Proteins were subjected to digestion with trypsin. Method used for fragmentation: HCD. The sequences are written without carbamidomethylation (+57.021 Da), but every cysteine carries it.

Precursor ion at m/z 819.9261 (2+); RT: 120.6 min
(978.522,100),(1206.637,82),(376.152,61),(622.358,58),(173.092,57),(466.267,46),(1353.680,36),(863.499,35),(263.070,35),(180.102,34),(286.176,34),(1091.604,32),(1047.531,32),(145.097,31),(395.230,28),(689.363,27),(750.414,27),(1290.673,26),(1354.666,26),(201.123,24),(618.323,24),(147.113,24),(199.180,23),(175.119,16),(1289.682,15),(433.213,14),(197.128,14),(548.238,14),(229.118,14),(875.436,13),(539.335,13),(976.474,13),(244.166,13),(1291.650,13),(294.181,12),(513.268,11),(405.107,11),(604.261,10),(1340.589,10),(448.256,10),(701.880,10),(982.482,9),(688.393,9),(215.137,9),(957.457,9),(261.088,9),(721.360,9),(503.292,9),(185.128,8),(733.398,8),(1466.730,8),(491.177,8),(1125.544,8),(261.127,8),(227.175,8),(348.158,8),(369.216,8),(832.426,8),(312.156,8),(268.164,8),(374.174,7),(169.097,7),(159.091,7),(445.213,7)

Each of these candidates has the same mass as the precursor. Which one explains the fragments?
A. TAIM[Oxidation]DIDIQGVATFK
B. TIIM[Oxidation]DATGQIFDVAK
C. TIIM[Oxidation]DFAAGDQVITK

Option A. Matching the b and y ions to the spectrum gives 15 for A, 3 for B and 2 for C.

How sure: 0.99
Peak labels: a2 145.097 | y1 147.113 | b2 173.092 | int. AI 185.128 | int. DI-CO 201.123 | int. DI 229.118 | int. IM[Oxidation] 261.127 | int. M[Oxidation]D 263.070 | b3-H2O 268.164 | b3 286.176 | y2 294.181 | b4-CH4SO 369.216 | int. IM[Oxidation]D 376.152 | y3 395.230 | b4 433.213 | y4-H2O 448.256 | y4 466.267 | int. M[Oxidation]DID 491.177 | b5 548.238 | y6 622.358 | y7-NH3 733.398 | y7 750.414 | y8 863.499 | y9 978.522 | y10 1091.604 | y11 1206.637 | y12-CH4SO 1289.682 | y12 1353.680